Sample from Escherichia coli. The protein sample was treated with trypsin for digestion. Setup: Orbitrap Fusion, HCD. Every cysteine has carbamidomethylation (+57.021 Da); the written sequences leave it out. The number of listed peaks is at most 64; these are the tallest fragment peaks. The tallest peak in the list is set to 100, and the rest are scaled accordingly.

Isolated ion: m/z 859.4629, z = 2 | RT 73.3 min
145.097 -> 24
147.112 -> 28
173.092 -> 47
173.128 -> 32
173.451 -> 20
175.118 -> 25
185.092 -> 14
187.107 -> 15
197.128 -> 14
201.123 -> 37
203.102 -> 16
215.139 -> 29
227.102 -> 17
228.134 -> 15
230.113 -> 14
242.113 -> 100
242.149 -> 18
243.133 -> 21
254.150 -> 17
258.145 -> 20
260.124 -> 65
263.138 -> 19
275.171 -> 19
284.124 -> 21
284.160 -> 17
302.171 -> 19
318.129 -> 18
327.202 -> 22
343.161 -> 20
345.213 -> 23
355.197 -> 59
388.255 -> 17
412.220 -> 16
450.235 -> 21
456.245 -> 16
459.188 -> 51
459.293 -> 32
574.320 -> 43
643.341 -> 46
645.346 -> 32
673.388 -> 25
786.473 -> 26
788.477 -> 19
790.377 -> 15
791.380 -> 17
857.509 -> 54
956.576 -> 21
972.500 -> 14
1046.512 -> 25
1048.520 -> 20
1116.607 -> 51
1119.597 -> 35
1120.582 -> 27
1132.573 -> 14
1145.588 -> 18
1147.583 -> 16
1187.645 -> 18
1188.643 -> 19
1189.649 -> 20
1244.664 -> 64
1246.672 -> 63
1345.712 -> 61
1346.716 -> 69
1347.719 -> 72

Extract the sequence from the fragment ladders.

A precursor at m/z 859.4629 with charge 2+ means a neutral mass of 1716.911 Da.

y series, read from the C-terminus, beginning at water plus a proton (19.018):
y1 147.112: +128.094 = K
y2 275.171: +128.059 = Q
y3 388.255: +113.084 = L/I
y4 459.293: +71.038 = A
y5 574.320: +115.027 = D
y6 673.388: +99.068 = V
y7 786.473: +113.085 = L/I
y8 857.509: +71.036 = A
y9 956.576: +99.067 = V
y10 1116.607: +160.031 = C(+57.02)
y11 1187.645: +71.038 = A
y12 1244.664: +57.019 = G
y13 1345.712: +101.048 = T
Difference between MH+ and the last y ion: 372.21 = an open gap

From a start of one proton (1.007), the b ions read from the N-terminal end:
b2 173.092: +172.085 = a gap that fits A + T (order open)
b3 260.124: +87.032 = S

From b 260.124, y 1345.712 and the neutral mass: 113.09 = L/I

Partial sequence: [172.085 Da]SLTGACVALVDALQK. L is written for L/I.

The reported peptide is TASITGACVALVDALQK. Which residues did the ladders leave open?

172.085 Da is TA, whose residues add up to 172.085.
Peptide mass: 1716.908 Da (calculated).

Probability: 0.99
Annotation: 145.10 a2, 147.11 y1, 173.09 b2, 173.13 SI-CO internal, 197.13 IT-H2O internal, 201.12 SI internal, 215.14 IT internal, 230.11 TGA internal, 242.11 b3-H2O, 242.15 LQ internal, 258.15 y2-NH3, 260.12 b3, 275.17 y2, 284.16 SIT-H2O internal, 302.17 SIT internal, 355.20 b4-H2O, 388.26 y3, 456.25 b5-H2O, 459.29 y4, 574.32 y5, 673.39 y6, 786.47 y7, 857.51 y8, 956.58 y9, 1116.61 y10, 1187.65 y11, 1188.64 y11 iso1, 1189.65 y11 iso2, 1244.66 y12, 1345.71 y13, 1346.72 y13 iso1, 1347.72 y13 iso2